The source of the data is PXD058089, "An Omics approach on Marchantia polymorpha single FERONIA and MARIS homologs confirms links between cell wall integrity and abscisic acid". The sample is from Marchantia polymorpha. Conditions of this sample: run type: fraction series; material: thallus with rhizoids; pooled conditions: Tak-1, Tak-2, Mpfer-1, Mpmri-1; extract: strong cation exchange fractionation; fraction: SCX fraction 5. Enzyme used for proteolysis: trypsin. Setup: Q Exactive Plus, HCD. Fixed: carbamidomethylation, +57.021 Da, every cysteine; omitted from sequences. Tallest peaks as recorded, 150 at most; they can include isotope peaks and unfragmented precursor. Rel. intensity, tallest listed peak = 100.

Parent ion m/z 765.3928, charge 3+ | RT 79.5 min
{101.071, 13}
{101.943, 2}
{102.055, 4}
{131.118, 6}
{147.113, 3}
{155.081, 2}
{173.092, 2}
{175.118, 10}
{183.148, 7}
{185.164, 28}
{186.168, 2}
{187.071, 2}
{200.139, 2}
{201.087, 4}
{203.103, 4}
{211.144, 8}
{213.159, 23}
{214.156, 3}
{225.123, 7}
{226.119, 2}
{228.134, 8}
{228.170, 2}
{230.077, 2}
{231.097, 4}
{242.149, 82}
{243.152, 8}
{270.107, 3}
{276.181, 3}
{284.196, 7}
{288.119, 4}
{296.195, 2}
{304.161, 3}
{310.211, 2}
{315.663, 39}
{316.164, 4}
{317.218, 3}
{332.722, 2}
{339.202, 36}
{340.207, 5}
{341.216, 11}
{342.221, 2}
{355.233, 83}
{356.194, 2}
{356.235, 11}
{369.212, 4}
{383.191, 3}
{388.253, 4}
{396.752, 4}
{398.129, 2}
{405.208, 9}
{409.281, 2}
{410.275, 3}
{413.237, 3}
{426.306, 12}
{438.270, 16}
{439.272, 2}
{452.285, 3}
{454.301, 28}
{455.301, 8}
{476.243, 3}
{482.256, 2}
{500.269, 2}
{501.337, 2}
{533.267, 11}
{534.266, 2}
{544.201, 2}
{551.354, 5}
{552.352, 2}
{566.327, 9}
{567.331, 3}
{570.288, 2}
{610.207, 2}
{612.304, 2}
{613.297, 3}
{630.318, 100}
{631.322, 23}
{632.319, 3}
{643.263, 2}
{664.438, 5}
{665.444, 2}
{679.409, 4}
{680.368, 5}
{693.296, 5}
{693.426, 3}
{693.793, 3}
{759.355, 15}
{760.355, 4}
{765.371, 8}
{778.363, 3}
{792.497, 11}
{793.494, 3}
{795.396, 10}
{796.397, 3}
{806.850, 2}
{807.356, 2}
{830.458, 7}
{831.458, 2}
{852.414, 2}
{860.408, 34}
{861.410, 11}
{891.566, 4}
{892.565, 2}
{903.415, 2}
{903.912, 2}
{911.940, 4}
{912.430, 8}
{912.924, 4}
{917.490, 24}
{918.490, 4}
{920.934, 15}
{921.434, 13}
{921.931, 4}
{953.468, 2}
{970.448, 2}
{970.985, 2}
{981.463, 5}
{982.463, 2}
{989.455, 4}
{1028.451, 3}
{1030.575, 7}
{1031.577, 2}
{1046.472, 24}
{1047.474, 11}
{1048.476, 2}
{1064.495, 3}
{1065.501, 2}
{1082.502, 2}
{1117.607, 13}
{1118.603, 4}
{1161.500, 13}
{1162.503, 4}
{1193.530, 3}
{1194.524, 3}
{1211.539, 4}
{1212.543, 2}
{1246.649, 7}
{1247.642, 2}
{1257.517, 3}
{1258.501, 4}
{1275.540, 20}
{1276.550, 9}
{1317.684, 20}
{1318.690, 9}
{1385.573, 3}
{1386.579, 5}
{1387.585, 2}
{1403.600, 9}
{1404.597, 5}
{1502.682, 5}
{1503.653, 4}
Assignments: 175.118 -> y1+ +R | 304.161 -> y2+ +E | 405.208 -> y3+ +T | 476.243 -> y4+ +A | 533.267 -> y5+ +G | 630.318 -> y6+ +P | 315.663 -> y6++ | 759.355 -> y7+ +E | 860.408 -> y8+ +T | 989.455 -> y9+ +E | 1046.472 -> y10+ +G | 1161.500 -> y11+ +D | 1275.540 -> y12+ +N | 1403.600 -> y13+ +Q | 920.934 -> y17++ | 242.149 -> b2+ +IQ | 355.233 -> b3+ +L | 454.301 -> b4+ +V | 551.354 -> b5+ +P | 664.438 -> b6+ +L | 792.497 -> b7+ +Q | 891.566 -> b8+ +V | 612.304 -> y6-H2O+ | 613.297 -> y6-NH3+ | 1386.579 -> y13-NH3+ | 693.296 -> y13-H2O++ | 807.356 -> y15-NH3++ | 912.430 -> y17-NH3++ | 225.123 -> b2-NH3+ | 214.156 -> a2+ | 426.306 -> a4+ | 155.081 -> internal PG | 173.092 -> internal AT | 183.148 -> internal PL-CO | 185.164 -> internal LV-CO | 187.071 -> internal GE | 200.139 -> internal QV-CO | 203.103 -> internal ET-CO | 211.144 -> internal PL | 213.159 -> internal LV | 226.119 -> internal PGA | 228.134 -> internal QV | 230.077 -> internal ND | 231.097 -> internal ET | 270.107 -> internal GET-H2O | 288.119 -> internal GET | 310.211 -> internal LVP | 339.202 -> internal PLQ | 341.216 -> internal QLV | 356.194 -> internal QVQ | 438.270 -> internal QLVP | 566.327 -> internal PLQVQ | 680.368 -> internal PLQVQN | 101.071 -> Imm-Q | 102.055 -> Imm-E | 186.168 -> internal LV-CO M+1 | 243.152 -> b2+ M+1 | 316.164 -> y6++ M+1 | 340.207 -> internal PLQ M+1 | 342.221 -> internal QLV M+1 | 356.235 -> b3+ M+1 | 439.272 -> internal QLVP M+1 | 455.301 -> b4+ M+1 | 534.266 -> y5+ M+1 | 567.331 -> internal PLQVQ M+1 | 631.322 -> y6+ M+1 | 665.444 -> b6+ M+1 | 693.793 -> y13-H2O++ M+1 | 760.355 -> y7+ M+1 | 793.494 -> b7+ M+1 | 861.410 -> y8+ M+1 | 892.565 -> b8+ M+1 | 912.924 -> y17-NH3++ M+1 | 921.434 -> y17++ M+1 | 921.931 -> y17++ M+2 | 1047.474 -> y10+ M+1 | 1048.476 -> y10+ M+2 | 1162.503 -> y11+ M+1 | 1276.550 -> y12+ M+1 | 1387.585 -> y13-NH3+ M+1 | 1404.597 -> y13+ M+1
Candidate sequences:
- IQLVPLQVQNDGETEPGATER [0.99]
PTMs: none; Chemical formula: C97H160N28O36; Calculated monoisotopic mass: 2293.1550 Da; Precursor error: +0.7 ppm; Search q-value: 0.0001; From protein: K Homology domain-containing protein (Mp_3g07780, A0AAF6AYH1); Species: Marchantia polymorpha; Neutral mass: 2293.157 Da